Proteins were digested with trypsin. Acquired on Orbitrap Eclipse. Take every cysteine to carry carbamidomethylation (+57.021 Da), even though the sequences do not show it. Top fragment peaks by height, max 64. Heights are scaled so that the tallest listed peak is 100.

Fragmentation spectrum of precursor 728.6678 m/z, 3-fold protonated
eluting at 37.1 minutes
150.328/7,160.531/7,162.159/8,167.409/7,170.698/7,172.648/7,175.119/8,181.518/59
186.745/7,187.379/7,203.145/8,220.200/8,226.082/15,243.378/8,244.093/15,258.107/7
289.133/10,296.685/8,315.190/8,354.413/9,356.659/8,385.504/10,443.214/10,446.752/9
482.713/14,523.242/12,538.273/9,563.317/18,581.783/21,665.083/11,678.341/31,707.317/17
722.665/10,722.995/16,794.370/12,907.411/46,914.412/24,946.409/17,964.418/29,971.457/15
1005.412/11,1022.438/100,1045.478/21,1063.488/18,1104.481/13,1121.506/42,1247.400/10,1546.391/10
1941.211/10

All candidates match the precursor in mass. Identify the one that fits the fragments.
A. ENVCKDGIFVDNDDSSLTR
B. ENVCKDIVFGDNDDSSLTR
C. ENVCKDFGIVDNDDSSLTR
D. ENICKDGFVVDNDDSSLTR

D. Matched b and y ions: 9 for A, 7 for B, 9 for C and 12 for D.

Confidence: 0.99
Labelled peaks: 175.119: y(1), 226.082: b(2)-H2O, 244.093: b(2), 289.133: internal-CK, 482.713: b(8)^2, 523.242: b(9)-H2O^2, 563.317: y(5), 581.783: b(10)^2, 678.341: y(6), 722.665: precursor-H2O^3, 722.995: precursor-NH3^3, 907.411: y(8), 914.412: y(16)^2, 946.409: b(8)-H2O, 964.418: b(8), 1005.412: y(9)-NH3, 1022.438: y(9), 1045.478: b(9)-H2O, 1063.488: b(9), 1104.481: y(10)-NH3, 1121.506: y(10)